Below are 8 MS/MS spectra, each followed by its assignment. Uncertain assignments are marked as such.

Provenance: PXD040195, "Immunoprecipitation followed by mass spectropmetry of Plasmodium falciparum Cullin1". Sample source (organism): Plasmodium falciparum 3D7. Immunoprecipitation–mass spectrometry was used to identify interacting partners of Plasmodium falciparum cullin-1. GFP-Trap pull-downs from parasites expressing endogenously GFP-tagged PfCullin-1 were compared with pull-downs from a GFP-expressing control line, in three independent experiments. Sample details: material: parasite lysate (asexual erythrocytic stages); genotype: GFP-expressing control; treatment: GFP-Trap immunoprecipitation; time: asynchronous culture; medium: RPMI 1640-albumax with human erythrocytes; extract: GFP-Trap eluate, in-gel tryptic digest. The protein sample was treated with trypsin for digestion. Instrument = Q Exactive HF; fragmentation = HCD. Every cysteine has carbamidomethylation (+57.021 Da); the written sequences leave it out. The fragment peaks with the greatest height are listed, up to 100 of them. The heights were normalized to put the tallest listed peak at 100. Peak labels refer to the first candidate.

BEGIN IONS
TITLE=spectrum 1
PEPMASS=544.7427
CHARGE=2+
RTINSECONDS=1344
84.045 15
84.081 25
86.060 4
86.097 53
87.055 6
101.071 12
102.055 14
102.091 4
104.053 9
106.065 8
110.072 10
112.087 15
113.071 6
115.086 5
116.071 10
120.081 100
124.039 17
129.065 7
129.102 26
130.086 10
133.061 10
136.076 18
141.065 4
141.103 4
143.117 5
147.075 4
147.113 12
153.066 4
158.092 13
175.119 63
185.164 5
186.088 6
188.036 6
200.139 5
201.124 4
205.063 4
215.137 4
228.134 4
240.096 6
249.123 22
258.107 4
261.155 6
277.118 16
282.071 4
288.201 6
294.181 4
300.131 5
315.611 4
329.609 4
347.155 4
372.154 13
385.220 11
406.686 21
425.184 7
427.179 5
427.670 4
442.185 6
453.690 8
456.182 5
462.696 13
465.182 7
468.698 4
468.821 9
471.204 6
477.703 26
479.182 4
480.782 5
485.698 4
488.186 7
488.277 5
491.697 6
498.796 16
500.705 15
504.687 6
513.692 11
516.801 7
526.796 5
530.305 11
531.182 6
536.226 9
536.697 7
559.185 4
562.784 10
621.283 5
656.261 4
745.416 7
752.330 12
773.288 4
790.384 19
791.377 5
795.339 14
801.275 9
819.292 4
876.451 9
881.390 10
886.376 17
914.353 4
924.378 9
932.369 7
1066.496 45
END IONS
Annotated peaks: {"y1": 175.119, "y2": 288.201, "y4": 530.305, "y6^2": 406.686, "y7^2": 471.204, "b2": 277.118, "b4": 559.185, "b6": 801.275, "b7": 914.353, "y1-NH3": 158.092, "y3-NH3": 385.220, "y6-NH3": 795.339, "y7-NH3": 924.378, "y7-NH3^2": 462.696, "a2": 249.123, "a4": 531.182, "a6": 773.288, "precursor-NH3^2": 536.226, "immonium E-H2O": 84.045, "immonium L/I": 86.097, "immonium N": 87.055, "immonium Q": 101.071, "immonium E": 102.055, "immonium M": 104.053, "immonium R-NH3": 112.087, "immonium F": 120.081}
Candidate sequences:
1. FEMEQNLR with a sodium ion in place of a proton (+21.982 Da) (unlocalised) [probable]

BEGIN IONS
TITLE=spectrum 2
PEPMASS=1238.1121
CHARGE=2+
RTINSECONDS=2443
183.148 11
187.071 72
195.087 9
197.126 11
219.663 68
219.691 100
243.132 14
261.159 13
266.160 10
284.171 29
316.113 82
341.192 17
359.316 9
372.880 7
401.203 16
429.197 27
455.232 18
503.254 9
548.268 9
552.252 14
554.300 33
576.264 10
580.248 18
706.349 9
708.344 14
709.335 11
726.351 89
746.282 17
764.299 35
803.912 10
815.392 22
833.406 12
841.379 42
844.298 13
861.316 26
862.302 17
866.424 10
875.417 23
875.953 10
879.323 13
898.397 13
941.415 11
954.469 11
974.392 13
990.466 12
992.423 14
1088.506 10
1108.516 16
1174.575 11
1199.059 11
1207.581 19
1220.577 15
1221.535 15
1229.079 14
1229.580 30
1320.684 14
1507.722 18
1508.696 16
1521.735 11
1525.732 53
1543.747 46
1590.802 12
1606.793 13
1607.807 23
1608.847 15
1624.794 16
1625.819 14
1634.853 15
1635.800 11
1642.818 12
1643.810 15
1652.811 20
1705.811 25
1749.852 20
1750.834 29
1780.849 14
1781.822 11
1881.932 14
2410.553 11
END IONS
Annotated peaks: {"y2": 284.171, "y3": 341.192, "y4": 455.232, "y5": 554.300, "y7": 726.351, "y8": 841.379, "y9": 954.469, "y14": 1543.747, "y15": 1642.818, "b2": 187.071, "b3": 316.113, "b4": 429.197, "b5": 576.264, "b8": 833.406, "b15": 1634.853, "b16": 1749.852, "y2-H2O": 266.160, "y7-H2O": 708.344, "y14-H2O": 1525.732, "y15-H2O": 1624.794, "y18-H2O": 1881.932, "b8-H2O": 815.392, "a4": 401.203, "a5": 548.268, "precursor-NH3^2": 1229.580, "int(GH)": 195.087, "int(VP)": 197.126, "int(EL)": 243.132, "int(LF)": 261.159, "y15 isotope": 1643.810}
Candidate sequences:
1. GEELFTGVVPILVELDGDVNGHK with a potassium ion in place of a proton (+37.956 Da); the site is not settled [probable]

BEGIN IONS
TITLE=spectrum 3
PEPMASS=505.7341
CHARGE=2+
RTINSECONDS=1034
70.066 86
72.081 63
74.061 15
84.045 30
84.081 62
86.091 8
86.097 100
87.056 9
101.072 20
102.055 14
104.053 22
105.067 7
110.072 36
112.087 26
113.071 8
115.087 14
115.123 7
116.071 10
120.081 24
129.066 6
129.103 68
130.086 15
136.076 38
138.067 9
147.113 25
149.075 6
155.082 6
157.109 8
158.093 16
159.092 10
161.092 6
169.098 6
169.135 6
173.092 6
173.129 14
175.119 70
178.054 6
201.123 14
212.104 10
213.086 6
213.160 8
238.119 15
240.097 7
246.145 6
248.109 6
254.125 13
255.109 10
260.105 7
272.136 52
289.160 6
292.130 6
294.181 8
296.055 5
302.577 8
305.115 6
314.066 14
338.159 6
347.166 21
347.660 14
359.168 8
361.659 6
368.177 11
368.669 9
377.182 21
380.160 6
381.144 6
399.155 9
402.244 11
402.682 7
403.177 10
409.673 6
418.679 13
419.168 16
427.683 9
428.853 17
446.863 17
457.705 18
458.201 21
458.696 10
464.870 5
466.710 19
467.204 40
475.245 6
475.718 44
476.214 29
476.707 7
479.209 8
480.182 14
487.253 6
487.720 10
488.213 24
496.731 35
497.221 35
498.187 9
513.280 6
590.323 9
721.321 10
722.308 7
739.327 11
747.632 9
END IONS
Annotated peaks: {"y1": 175.119, "y2": 289.160, "y3": 402.244, "b2": 296.055, "b4": 480.182, "b6": 722.308, "y1-H2O": 157.109, "y1-NH3": 158.093, "y2-NH3": 272.136, "y4-H2O": 513.280, "a1": 101.072, "a3": 381.144, "precursor-H2O^2": 496.731, "precursor-NH3^2": 497.221, "immonium E-H2O": 84.045, "immonium L/I": 86.097, "immonium N": 87.056, "immonium E": 102.055, "immonium R-NH3": 112.087}
Candidate sequences:
1. QEIAEINR plus a calcium ion in place of two protons (+37.947 Da), site not determined [outside chance]

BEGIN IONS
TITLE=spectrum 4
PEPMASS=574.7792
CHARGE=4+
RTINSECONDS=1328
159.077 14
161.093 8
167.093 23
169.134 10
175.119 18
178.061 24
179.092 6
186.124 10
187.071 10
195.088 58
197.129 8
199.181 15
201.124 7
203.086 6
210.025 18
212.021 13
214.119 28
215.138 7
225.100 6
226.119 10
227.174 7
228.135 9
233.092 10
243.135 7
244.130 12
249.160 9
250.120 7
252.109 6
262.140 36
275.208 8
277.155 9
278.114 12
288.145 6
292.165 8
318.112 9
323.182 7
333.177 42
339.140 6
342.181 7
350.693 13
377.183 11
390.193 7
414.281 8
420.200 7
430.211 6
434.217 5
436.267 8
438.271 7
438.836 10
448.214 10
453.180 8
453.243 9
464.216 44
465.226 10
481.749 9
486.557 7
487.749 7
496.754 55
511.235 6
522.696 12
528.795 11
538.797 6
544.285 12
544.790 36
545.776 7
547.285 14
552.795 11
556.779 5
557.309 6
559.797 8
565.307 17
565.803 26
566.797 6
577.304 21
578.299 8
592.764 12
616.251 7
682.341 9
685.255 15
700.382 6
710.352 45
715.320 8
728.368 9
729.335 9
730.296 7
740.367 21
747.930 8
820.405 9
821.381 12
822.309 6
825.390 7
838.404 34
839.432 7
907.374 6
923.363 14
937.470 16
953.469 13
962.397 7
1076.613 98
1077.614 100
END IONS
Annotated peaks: {"y2": 262.140, "y3": 333.177, "y3^2": 167.093, "y4": 464.216, "y5": 577.304, "y6": 740.367, "y7": 839.432, "y8": 953.469, "y9^2": 545.776, "b2": 195.088, "b3": 323.182, "b4": 436.267, "b5": 565.307, "b6": 728.368, "b12^2": 729.335, "b12^3": 486.557, "y2-H2O": 244.130, "b6-H2O": 710.352, "b7-NH3": 825.390, "a6": 700.382, "int(MAD)": 318.112, "int(NSH)": 339.140, "int(NVY)": 377.183}
Candidate sequences:
1. GHKLEYNYNSHNVYIMADK [secure]
Molecular formula: C102H150N28O31S
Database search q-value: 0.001
Termini: one end was not made by the enzyme

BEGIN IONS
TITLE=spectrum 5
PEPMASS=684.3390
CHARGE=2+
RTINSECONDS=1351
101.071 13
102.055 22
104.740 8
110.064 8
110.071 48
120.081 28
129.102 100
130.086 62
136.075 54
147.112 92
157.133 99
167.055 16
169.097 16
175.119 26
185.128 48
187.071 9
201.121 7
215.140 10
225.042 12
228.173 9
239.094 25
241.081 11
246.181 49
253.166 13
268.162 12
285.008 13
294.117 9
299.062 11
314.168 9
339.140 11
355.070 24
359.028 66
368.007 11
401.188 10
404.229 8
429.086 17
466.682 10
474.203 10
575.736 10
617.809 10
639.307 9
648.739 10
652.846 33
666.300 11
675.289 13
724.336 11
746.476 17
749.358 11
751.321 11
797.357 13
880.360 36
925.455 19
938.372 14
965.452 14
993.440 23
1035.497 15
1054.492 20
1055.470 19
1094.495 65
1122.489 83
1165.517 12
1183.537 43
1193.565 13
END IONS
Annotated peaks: {"y1": 147.112, "y2": 246.181, "y9": 1054.492, "y10": 1183.537, "b2": 185.128, "b3": 314.168, "b7": 751.321, "b8": 880.360, "b9": 993.440, "b10": 1122.489, "y1-H2O": 129.102, "y1-NH3": 130.086, "y10-H2O": 1165.517, "a2": 157.133, "a9": 965.452, "a10": 1094.495, "immonium E": 102.055}
Candidate sequences:
1. ALEEANTELEVK, carrying a sodium ion in place of a proton (+21.982 Da) at an undetermined site [probable]

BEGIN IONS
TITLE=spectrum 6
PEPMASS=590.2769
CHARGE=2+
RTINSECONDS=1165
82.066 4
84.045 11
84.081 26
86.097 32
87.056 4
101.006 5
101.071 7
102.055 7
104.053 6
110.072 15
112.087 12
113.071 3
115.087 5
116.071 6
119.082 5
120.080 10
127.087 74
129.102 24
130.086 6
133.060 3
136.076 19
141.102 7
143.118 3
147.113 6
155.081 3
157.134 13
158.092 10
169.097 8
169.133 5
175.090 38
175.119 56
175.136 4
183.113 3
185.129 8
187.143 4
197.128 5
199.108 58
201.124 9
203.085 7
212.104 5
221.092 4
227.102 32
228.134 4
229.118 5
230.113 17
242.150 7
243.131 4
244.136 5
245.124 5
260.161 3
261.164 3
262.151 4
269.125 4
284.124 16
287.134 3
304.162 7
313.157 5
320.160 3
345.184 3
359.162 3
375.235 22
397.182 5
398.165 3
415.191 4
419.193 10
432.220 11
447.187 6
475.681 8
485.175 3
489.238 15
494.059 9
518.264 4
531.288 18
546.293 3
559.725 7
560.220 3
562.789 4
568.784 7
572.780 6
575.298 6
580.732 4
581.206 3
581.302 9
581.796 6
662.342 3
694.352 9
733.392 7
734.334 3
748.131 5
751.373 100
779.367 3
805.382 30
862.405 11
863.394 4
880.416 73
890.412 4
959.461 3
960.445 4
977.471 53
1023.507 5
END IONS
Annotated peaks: {"y1": 175.119, "y2": 304.162, "y3": 432.220, "y4": 531.288, "y5": 694.352, "y6": 751.373, "y7": 880.416, "y8": 977.471, "y8^2": 489.238, "b2": 203.085, "y1-NH3": 158.092, "y2-NH3": 287.134, "y3-NH3": 415.191, "y7-H2O": 862.405, "y7-NH3": 863.394, "y8-H2O": 959.461, "y8-NH3": 960.445, "a2": 175.090, "int(PEG)": 284.124, "int(GYV)": 320.160, "int(PEGY)": 447.187, "immonium E-H2O": 84.045, "immonium Q": 101.071, "immonium E": 102.055, "immonium M": 104.053, "immonium R-NH3": 112.087, "immonium Y": 136.076}
Candidate sequences:
1. AMPEGYVQER [secure]
Molecular formula: C50H78N14O17S
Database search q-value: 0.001
Termini: one end was not made by the enzyme

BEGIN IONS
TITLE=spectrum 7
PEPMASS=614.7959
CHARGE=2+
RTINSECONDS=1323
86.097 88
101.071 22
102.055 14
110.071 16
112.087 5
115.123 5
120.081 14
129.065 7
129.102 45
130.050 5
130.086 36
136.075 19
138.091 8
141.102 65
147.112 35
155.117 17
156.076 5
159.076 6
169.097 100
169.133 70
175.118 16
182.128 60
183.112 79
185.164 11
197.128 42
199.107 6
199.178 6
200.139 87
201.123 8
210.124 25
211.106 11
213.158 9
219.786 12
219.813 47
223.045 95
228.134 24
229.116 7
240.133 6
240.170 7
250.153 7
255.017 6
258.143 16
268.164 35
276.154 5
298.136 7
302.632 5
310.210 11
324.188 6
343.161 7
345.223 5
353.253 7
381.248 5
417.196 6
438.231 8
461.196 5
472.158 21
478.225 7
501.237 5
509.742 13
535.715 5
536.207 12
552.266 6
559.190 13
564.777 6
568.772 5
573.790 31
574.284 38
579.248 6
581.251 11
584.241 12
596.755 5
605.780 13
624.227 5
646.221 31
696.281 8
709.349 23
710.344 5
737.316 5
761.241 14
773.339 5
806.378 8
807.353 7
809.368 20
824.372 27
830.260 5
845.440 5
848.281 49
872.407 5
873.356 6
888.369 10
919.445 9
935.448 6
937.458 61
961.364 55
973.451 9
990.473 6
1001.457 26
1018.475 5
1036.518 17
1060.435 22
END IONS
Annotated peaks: {"y1": 147.112, "y2": 298.136, "y6": 773.339, "y7": 888.369, "y8": 1001.457, "y8^2": 501.237, "b2": 228.134, "y1-H2O": 129.102, "y1-NH3": 130.086, "y6-CH4SO": 709.349, "y7-CH4SO": 824.372, "y8-CH4SO": 937.458, "y9-CH4SO": 1036.518, "b2-H2O": 210.124, "b2-NH3": 211.106, "b3-NH3": 324.188, "b4-H2O": 438.231, "b9-CH4SO": 1018.475, "a1": 101.071, "a2": 200.139, "int(LDN)": 343.161, "immonium L/I": 86.097}
Candidate sequences:
1. QVLDNLTM[Oxidation]EK with a sodium ion in place of a proton (+21.982 Da); the site is not settled [favoured]

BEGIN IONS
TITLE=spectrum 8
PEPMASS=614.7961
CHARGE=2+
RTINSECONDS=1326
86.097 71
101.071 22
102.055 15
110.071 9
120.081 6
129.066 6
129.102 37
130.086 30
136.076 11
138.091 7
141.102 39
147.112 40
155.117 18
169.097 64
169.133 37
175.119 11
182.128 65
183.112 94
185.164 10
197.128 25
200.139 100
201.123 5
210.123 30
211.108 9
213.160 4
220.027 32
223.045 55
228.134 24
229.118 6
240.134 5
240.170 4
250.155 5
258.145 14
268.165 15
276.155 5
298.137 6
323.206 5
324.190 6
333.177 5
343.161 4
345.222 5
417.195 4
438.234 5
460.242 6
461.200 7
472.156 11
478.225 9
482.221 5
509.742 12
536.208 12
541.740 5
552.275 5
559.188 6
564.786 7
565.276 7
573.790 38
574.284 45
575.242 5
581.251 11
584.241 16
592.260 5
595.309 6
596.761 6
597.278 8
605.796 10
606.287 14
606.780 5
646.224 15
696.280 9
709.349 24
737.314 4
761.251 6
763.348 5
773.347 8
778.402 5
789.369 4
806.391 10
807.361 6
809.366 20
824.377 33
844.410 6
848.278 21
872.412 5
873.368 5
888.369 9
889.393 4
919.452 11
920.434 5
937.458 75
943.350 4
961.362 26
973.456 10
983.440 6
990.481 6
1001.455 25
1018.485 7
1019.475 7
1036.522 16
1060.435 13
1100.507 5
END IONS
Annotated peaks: {"y1": 147.112, "y2": 276.155, "y7": 888.369, "y8": 1001.455, "b2": 228.134, "b4": 478.225, "b5": 592.260, "b7": 806.391, "y1-H2O": 129.102, "y1-NH3": 130.086, "y2-H2O": 258.145, "y7-CH4SO": 824.377, "y8-CH4SO": 937.458, "y8-H2O": 983.440, "y9-CH4SO": 1036.522, "b2-H2O": 210.123, "b2-NH3": 211.108, "b3-H2O": 323.206, "b3-NH3": 324.190, "b4-NH3": 461.200, "b5-NH3": 575.242, "b7-NH3": 789.369, "a1": 101.071, "a2": 200.139, "a7": 778.402, "precursor-NH3^2": 606.287, "immonium L/I": 86.097, "immonium E": 102.055}
Candidate sequences:
1. QVLDNLTM[Oxidation]EK and a sodium ion in place of a proton (+21.982 Da), position not fixed by the fragments [probable]